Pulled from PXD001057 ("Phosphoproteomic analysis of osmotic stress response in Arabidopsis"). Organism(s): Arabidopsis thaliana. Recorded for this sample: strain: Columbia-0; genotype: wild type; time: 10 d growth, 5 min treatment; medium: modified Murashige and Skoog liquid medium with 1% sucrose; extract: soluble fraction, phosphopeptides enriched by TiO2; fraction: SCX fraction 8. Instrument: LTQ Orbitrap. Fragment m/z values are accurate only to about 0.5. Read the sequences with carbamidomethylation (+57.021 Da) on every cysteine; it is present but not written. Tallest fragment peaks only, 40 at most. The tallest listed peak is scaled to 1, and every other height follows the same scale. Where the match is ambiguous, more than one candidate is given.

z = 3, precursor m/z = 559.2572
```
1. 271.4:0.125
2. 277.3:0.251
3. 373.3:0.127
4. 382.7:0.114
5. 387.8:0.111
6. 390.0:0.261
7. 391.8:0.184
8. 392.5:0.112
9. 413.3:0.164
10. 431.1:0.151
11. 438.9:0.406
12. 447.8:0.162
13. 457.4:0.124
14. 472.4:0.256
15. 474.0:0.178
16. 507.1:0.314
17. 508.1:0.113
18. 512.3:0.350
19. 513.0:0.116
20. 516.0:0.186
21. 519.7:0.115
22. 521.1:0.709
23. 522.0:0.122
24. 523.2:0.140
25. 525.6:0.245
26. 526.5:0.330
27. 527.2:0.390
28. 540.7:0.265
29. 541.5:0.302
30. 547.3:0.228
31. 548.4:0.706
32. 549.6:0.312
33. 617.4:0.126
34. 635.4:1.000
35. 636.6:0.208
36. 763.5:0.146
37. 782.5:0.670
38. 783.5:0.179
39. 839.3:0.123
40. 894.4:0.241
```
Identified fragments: 373.3 [b7-H2O^2+ or y3-NH3], 391.8 [y7^2+], 438.9 [b8-H2O^2+], 447.8 [b8^2+], 457.4 [y8^2+], 472.4 [b9-H3PO4^2+], 512.3 [b9-H2O^2+ or y10-H2O^2+], 516.0 [b10-H3PO4^2+], 521.1 [y10^2+ or b9^2+], 526.5 [p-H3PO4^3+], 548.4 [y5], 549.6 [y5 isotope], 617.4 [b5-H2O or y6-H2O], 635.4 [y6 or b5], 763.5 [b7], 782.5 [y7], 783.5 [y7 isotope], 894.4 [b8]
Matches:
1) T(ph)PSRLAGMFSGTQDK [toss-up]
2) TPS(ph)RLAGMFSGTQDK [toss-up]
Source protein: LIM domain-containing protein WLIM2a (WLIN2A, O04193); Position in protein: 94-108